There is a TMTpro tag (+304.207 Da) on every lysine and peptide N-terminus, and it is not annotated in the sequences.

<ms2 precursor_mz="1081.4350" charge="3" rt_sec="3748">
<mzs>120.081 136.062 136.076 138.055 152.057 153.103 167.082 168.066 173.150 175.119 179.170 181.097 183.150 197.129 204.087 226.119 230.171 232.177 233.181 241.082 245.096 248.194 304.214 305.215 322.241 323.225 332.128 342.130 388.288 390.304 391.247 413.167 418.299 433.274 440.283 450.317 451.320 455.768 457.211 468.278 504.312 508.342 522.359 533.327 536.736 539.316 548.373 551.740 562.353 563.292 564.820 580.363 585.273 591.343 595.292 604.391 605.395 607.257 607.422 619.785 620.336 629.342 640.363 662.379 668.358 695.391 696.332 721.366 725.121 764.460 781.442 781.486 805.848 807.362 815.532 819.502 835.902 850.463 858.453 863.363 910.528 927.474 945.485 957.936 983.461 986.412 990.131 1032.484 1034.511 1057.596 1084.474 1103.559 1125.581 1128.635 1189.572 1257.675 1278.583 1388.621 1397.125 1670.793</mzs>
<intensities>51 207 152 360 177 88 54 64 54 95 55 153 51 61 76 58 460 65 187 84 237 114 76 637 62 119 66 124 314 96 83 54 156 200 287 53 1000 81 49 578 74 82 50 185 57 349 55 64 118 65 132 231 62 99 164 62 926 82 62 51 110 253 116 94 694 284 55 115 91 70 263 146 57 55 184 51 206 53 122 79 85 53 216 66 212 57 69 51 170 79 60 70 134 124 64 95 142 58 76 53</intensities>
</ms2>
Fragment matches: 451.320 (y1), 607.422 (y2), 304.214 (y2²⁺), 781.486 (y4), 391.247 (y4²⁺), 910.528 (y5), 455.768 (y5²⁺), 1057.596 (y6), 1128.635 (y7), 564.820 (y7²⁺), 1257.675 (y8), 629.342 (y8²⁺), 468.278 (b1), 539.316 (b2), 668.358 (b3), 781.442 (b4), 764.460 (y4-NH3), 620.336 (y8-H2O²⁺), 721.366 (y10-H3PO4²⁺), 1670.793 (y12-H3PO4), 835.902 (y12-H3PO4²⁺), 957.936 (y14-H3PO4²⁺), 850.463 (b5-H3PO4), 440.283 (a1), 640.363 (a3), 120.081 (F immonium), 136.076 (Y immonium), 305.215 (tag ion)
Candidate sequences:
- YAEIS[+79.9663]S[+79.9663]DEDNDS[+79.9663]DEAFESSRK (confidence 0.95)
Mods: phosphorylation on S5, phosphorylation on S6 and phosphorylation on S12; Chemical formula: C113[13C]14H197N28[15N]4O60P3; Calculated monoisotopic mass: 3241.2912 Da; Mass error: -2.5 ppm; Source protein: Nipped-B-like protein (Nipbl, Q6KCD5); Protein positions: 1079-1099

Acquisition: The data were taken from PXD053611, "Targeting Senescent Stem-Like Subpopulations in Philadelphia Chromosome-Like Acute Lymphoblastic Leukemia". The sample originates from Mus musculus. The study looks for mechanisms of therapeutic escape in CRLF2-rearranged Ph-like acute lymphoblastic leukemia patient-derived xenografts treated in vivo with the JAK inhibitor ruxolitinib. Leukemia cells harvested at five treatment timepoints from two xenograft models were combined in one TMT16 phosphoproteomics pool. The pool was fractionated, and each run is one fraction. The sample: run type: fraction series; material: leukemia cells from xenograft; health: CRLF2-rearranged Ph-like B-cell acute lymphoblastic leukemia; treatment: ruxolitinib in vivo; extract: TiO2 phosphopeptide enrichment; mixed channels: ruxolitinib 0, 3, 7, 28, 56 days in two xenograft models; fraction: 9. Cleaved with trypsin. Spectra from Q Exactive HF, fragmentation method HCD.